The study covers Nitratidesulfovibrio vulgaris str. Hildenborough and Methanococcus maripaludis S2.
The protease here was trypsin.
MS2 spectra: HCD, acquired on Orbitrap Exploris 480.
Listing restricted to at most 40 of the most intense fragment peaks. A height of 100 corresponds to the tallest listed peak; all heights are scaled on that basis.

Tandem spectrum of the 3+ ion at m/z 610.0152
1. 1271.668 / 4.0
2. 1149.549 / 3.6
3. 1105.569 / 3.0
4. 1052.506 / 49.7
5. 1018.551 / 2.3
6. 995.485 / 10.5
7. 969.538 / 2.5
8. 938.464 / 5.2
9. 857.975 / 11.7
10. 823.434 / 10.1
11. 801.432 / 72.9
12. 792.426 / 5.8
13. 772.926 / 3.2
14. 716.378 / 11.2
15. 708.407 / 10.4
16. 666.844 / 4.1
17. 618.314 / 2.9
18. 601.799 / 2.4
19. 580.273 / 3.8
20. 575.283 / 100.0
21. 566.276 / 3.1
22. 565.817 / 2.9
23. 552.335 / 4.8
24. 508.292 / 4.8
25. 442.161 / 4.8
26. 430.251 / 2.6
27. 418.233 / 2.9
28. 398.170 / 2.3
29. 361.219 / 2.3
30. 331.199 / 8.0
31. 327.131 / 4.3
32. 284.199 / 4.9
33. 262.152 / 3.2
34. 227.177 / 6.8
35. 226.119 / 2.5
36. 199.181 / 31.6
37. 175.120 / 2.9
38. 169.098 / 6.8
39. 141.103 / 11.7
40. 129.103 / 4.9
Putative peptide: LIGIVSDRDIKEASPSK (high)
PTMs: none
Molecular formula: C79H138N22O27
Calculated mass: 1827.0102 Da
Error: +7.4 ppm
Matched intensity: 41%
Bonds covered: 10 of 16
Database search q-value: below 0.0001
Protein: CBS domain protein/ACT domain protein (DVU_2774, Q727T0)
Location: 44-60
Species: Nitratidesulfovibrio vulgaris
Precursor neutral mass: 1827.024 Da
Residues the ladder does not order: S6-D7, R8-D9, I10-K11, E12-A13, P15-K17
Ion assignments: [(129.103, "y(1)-H2O+"), (199.181, "a(2)+"), (227.177, "b(2)+"), (284.199, "b(3)+"), (331.199, "y(3)+"), (418.233, "y(4)+"), (430.251, "y(8)++"), (565.817, "y(10)++"), (618.314, "y(6)+"), (666.844, "y(12)++"), (716.378, "y(13)++"), (772.926, "y(14)++"), (792.426, "y(15)-H2O++"), (801.432, "y(15)++"), (857.975, "y(16)++"), (969.538, "b(9)+")]
Apparently also in the isolation window: APGGDDVTFVSR, 2+, precursor 610.80. Ions: b(2)+ 169.098, y(1)+ 175.120, b(3)+ 226.119, y(2)+ 262.152, y(3)+ 361.219, b(5)+ 398.170, y(4)+ 508.292, y(6)+ 708.407, y(7)+ 823.434, y(8)+ 938.464, y(9)+ 995.485, y(10)+ 1052.506